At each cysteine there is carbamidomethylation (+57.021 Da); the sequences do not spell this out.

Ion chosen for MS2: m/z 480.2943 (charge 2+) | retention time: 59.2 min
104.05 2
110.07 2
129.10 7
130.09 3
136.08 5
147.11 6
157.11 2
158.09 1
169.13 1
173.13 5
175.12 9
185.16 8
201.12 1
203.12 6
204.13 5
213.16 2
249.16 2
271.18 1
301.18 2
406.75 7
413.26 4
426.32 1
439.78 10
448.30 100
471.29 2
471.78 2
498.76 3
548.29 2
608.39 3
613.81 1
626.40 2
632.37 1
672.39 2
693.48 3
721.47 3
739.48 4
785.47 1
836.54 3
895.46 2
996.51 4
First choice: RLALM(ox)ALR
Conf.: high
Calculated monoisotopic mass: 958.5746 Da | Precursor mass error: -0.6 ppm | Share of listed intensity explained: 59% | Bonds covered: 3 of 7 | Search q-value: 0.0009 | Species: Mus musculus
Annotated peaks:
175.12,y1
301.18,b5²⁺
672.39,b6
785.47,b7
157.11,y1-H2O
158.09,y1-NH3
271.18,y2-NH3
626.40,y6-CH4SO
739.48,y7-CH4SO
608.39,b6-CH4SO
721.47,b7-CH4SO
448.30,p-CH4SO²⁺
471.29,p-H2O²⁺
471.78,p-NH3²⁺
104.05,immonium M

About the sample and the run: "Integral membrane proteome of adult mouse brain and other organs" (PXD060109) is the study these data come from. The material is from Mus musculus. Proteolysis: trypsin.